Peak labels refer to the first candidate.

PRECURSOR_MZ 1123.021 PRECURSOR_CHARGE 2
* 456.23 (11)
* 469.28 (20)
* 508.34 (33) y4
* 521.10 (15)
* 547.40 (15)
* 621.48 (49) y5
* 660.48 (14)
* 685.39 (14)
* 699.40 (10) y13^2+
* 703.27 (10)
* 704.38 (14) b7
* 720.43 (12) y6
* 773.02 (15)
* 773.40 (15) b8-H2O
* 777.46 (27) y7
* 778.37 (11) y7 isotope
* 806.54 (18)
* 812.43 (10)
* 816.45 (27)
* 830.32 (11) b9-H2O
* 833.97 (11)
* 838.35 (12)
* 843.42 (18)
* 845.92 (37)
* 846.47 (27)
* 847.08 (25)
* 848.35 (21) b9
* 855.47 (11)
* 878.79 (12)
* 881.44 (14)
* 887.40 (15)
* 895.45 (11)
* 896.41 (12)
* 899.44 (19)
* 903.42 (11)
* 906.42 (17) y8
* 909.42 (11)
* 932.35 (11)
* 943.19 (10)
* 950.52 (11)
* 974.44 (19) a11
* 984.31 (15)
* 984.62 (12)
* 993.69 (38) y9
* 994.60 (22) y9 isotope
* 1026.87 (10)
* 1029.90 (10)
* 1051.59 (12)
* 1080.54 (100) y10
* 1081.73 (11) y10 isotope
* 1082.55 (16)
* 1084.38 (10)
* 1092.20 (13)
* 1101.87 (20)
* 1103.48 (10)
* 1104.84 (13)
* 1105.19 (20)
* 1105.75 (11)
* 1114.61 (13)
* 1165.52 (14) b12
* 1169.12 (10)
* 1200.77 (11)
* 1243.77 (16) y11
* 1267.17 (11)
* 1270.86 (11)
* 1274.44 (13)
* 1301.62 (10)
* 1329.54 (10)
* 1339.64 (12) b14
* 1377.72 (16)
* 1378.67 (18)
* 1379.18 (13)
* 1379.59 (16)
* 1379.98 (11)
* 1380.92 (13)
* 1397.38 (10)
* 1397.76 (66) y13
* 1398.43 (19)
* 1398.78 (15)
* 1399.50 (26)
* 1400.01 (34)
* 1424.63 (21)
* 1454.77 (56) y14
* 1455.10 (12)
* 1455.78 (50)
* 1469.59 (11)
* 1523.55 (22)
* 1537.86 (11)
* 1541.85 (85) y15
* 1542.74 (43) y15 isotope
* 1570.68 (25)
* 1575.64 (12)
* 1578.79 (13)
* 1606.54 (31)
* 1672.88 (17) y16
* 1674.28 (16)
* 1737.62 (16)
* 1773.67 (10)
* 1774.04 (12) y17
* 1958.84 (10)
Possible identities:
- GLGEDTMSGPGYSSEGVIGYLR, probability 0.99
Elemental formula: C96H149N25O35S; Calculated mass: 2244.0369 Da; Cleavages seen: 13 of 21; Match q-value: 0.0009; From protein: Chloroplast light harvesting protein (AB1Y20_004075, A0AB34J8U7); Residues: 54-75; Organism: Prymnesium parvum; Precursor neutral mass: 2244.027 Da; Cleavage: one end was not made by the enzyme; Residues the ladder does not order: G1-D5, P10-G11, G19-R22

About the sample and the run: The sample was prepared from Prymnesium parvum. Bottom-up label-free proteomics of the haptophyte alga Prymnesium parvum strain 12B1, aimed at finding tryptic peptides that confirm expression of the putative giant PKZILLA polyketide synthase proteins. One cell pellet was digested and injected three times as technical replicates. Recorded for this sample: strain: 12B1; material: lyophilized cell pellet; extract: tryptic peptides (urea/SDS lysate). Enzyme: trypsin. Note that the data were acquired on Orbitrap Fusion with CID fragmentation. Fragments were measured at unit resolution, so match them within 0.5 m/z.